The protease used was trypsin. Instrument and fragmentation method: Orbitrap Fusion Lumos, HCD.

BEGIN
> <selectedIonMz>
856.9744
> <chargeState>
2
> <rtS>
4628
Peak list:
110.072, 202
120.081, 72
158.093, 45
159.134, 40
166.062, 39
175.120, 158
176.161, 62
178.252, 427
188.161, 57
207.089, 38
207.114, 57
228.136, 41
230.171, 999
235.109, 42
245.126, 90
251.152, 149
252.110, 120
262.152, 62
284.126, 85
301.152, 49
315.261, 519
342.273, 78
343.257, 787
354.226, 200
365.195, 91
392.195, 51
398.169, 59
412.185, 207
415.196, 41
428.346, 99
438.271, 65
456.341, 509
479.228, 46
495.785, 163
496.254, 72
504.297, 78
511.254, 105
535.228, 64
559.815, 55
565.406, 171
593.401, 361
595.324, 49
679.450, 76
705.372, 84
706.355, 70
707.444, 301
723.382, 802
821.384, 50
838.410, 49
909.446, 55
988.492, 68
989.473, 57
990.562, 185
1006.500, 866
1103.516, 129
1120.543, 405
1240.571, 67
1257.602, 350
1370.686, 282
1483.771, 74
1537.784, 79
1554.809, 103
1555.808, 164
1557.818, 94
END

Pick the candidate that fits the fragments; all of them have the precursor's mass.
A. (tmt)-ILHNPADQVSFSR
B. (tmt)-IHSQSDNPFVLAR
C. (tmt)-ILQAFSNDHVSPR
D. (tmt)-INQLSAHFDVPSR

Answer: A ((tmt)-ILHNPADQVSFSR).

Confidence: 99%
Fragment ions:
230.171 → tag ion
1006.500 → y9
723.382 → y6
343.257 → b1
315.261 → a1
456.341 → b2
1120.543 → y10
593.401 → b3
1257.602 → y11
707.444 → b4
1370.686 → y12
412.185 → PADQ internal
110.072 → immonium H
990.562 → b7
565.406 → a3
495.785 → b7++
175.120 → y1
251.152 → LH internal
1103.516 → y10-NH3
252.110 → HN internal
511.254 → PADQV internal
428.346 → a2
365.195 → LHN internal
245.126 → y2-NH3
284.126 → PAD internal
705.372 → y6-H2O
679.450 → a4
120.081 → immonium F
496.254 → y4
706.355 → y6-NH3
988.492 → y9-H2O
1240.571 → y11-NH3
438.271 → b6++
262.152 → y2
398.169 → NPAD internal
207.114 → SF-CO internal
989.473 → y9-NH3
909.446 → y8
559.815 → b8++
392.195 → y3-NH3
821.384 → y7-NH3
595.324 → y5
838.410 → y7
479.228 → y4-NH3
158.093 → y1-NH3
235.109 → SF internal
228.136 → QV internal